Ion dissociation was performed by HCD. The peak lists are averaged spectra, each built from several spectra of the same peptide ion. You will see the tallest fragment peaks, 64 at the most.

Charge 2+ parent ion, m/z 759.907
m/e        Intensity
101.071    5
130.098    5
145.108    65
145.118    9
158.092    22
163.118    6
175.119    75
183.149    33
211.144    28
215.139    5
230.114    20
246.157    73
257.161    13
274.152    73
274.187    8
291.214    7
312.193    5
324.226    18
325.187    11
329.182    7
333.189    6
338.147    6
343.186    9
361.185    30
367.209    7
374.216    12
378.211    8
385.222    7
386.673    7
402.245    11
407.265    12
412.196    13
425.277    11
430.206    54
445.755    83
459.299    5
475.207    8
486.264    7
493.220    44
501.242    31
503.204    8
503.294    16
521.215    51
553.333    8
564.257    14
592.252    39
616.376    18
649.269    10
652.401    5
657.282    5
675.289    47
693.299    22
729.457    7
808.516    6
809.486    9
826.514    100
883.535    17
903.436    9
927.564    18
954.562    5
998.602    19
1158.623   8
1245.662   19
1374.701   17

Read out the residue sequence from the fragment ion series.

Neutral mass 1517.799 Da (precursor m/z 759.907, 2+).

We read the y series from the C-terminus, starting from water plus a proton (19.018):
y1 175.119: +156.101 = R
y2 274.187: +99.068 = V
y3 402.245: +128.058 = Q
y4 503.294: +101.049 = T
y5 616.376: +113.082 = L/I
y6 729.457: +113.081 = L/I
y7 826.514: +97.057 = P
y8 927.564: +101.050 = T
y9 998.602: +71.038 = A
y? 1158.623: +160.021 = tentatively C + G, order unknown
Spacing between the final y ion and MH+: 360.18 = tentatively C + L/I, or D + T, or E + S, after taking off the terminal +144.10, order unknown

We read the b series from the N-terminus, starting from a proton (1.007):
b1 274.152: +273.145 = E with the terminal +144.10
b2 361.185: +87.033 = S
b? 521.215: +160.030 = tentatively C + G, order unknown
b? 592.252: +71.037 = A
b? 693.299: +101.047 = T
b? 903.436: +210.137 = tentatively L/I + P, order unknown

From these steps alone: (itraq4)-ES[160.030]ATPLLTQVR. L is written for L/I.

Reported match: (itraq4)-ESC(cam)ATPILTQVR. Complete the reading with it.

The gap of 160.030 is C(cam), calculated 160.031.
The peptide's calculated mass is 1517.799 Da.

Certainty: 99%
Identified fragments: 175.119: y1, 274.187: y2, 402.245: y3, 503.294: y4, 616.376: y5, 729.457: y6, 826.514: y7, 927.564: y8, 998.602: y9, 1158.623: y10, 274.152: b1, 361.185: b2, 521.215: b3, 592.252: b4, 693.299: b5, 903.436: b7, 158.092: y1-NH3, 257.161: y2-NH3, 385.222: y3-NH3, 486.264: y4-NH3, 809.486: y7-NH3, 503.204: b3-H2O, 675.289: b5-H2O, 246.157: a1, 333.189: a2, 493.220: a3, 564.257: a4, 183.149: internal-PI-CO, 211.144: internal-PI, 215.139: internal-LT, 230.114: internal-TQ, 312.193: internal-TPI, 324.226: internal-PIL, 329.182: internal-TQV, 425.277: internal-TPIL, 553.333: internal-PILTQ, 652.401: internal-PILTQV, 101.071: imm(Q), 145.108: cleaved tag